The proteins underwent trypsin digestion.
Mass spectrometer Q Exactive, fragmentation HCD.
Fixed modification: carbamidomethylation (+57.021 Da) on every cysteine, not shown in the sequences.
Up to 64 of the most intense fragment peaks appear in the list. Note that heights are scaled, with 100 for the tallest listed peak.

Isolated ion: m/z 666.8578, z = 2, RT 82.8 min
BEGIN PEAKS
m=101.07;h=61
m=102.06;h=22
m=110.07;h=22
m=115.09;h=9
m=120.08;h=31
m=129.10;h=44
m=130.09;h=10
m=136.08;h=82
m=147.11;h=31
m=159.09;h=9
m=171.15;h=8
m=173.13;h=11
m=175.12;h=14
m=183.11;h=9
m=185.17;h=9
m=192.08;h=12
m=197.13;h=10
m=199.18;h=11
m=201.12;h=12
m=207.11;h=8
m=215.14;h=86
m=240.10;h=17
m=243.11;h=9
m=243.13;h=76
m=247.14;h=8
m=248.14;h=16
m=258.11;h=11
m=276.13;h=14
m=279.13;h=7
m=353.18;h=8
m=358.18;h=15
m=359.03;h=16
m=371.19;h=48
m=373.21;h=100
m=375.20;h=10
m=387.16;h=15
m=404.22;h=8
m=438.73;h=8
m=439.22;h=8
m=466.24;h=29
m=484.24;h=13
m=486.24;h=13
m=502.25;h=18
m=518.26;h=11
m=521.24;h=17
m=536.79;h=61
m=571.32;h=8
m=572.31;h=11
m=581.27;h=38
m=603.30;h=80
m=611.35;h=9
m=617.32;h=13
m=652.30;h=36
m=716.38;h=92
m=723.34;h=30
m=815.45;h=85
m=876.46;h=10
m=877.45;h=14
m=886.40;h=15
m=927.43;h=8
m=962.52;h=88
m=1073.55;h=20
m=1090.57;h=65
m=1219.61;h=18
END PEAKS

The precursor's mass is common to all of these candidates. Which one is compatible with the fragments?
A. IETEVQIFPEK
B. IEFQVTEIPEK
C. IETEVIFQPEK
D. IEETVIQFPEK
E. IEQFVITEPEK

E
How many b and y ions match? 5 for A, 9 for B, 5 for C, 5 for D and 12 for E.

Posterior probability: 99%
Annotated peaks:
ion	m/z
Imm-Q	101.07
Imm-E	102.06
Imm-F	120.08
y1-H2O	129.10
y1-NH3	130.09
y1	147.11
a2	215.14
int EQ-H2O	240.10
b2	243.13
int FV	247.14
int QF-CO	248.14
int EQ	258.11
int QF	276.13
b3-H2O	353.18
b3	371.19
y3	373.21
int QFV	375.20
y4-H2O	484.24
y4	502.25
b4	518.26
y9-H2O^2	536.79
y5	603.30
b5	617.32
y6	716.38
y7	815.45
y8	962.52
y9-NH3	1073.55
y9	1090.57